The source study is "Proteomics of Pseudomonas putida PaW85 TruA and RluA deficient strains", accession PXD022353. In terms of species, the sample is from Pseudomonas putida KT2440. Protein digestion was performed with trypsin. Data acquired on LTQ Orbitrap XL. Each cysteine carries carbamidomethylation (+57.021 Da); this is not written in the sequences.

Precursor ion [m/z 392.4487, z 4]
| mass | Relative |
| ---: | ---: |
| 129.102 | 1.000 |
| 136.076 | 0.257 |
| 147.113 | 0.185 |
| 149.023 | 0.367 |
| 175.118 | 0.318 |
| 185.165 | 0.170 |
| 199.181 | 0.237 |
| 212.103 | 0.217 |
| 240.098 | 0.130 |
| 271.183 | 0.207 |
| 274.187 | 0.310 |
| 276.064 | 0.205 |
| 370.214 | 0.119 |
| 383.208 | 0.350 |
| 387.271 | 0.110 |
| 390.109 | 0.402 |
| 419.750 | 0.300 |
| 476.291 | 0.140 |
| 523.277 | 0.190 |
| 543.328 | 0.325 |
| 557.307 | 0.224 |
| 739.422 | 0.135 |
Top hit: CDNPEIVKQHQAK - almost certain
Modified residues: only the fixed ones | Monoisotopic mass: 1565.7620 Da | Bond coverage: 6 of 12 | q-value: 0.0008 | Protein's organism: Pseudomonas putida
Fragment matches: 129.10 (y1-H2O+), 147.11 (y1+), 276.06 (b2+), 370.21 (y6++), 390.11 (b3+), 419.75 (y7++), 476.29 (y8++), 739.42 (y6+)